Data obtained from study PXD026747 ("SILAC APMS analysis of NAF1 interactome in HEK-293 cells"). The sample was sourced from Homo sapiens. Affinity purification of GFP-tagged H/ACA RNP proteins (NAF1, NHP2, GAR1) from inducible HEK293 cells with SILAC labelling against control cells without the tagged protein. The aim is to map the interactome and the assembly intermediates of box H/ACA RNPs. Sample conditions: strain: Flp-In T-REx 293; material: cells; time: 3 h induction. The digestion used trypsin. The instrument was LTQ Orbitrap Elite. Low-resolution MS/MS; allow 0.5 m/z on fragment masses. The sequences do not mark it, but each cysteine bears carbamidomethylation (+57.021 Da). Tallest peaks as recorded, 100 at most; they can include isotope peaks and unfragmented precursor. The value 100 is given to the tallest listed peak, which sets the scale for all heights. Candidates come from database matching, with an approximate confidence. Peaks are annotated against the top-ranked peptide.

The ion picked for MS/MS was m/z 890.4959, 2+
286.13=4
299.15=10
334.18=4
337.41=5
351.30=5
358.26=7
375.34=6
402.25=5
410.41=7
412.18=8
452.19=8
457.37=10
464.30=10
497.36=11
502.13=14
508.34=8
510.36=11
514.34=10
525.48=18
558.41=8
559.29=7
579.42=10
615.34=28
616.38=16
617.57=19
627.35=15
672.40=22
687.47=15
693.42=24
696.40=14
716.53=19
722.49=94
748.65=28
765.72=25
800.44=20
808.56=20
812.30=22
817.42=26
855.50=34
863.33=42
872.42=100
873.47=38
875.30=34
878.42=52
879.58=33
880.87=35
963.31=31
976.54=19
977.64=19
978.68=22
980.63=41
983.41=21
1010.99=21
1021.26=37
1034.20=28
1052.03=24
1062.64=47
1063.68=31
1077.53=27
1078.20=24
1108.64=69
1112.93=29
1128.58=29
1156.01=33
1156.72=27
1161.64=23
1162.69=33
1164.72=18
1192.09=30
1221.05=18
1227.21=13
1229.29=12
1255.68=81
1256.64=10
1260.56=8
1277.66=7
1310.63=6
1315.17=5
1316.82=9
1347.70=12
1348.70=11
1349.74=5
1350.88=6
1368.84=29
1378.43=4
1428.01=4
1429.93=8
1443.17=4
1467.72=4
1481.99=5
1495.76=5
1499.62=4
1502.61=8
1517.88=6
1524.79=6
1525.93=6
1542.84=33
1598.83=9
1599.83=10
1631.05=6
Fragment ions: y3 (351.30), y4 (464.30), y5 (579.42), y7 (879.58), y8 (980.63), y10 (1108.64), y11 (1255.68), y12 (1368.84), y13 (1481.99), b3 (299.15), b4 (412.18), b5 (525.48), b6 (672.40), b8 (800.44), b12 (1316.82), b13 (1429.93), b14 (1542.84), b15 (1599.83), y12-H2O (1350.88), b5-NH3 (508.34), b14-H2O (1524.79), b14-NH3 (1525.93), a5 (497.36), y11 M+1 (1256.64)
Match: GQLLIFGATNWDLIGR(+6.02)
Reliability: 0.99
Also possible: none found
PTMs: a heavy SILAC label on R16
Calculated mass: 1778.9775 Da
Mass error: -0.1 ppm
Share of listed intensity explained: 23%
Cleavages seen: 11 of 15
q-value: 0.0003
Neutral mass: 1778.977 Da
Order taken from the database: G1-L3, G7-A8, N10-W11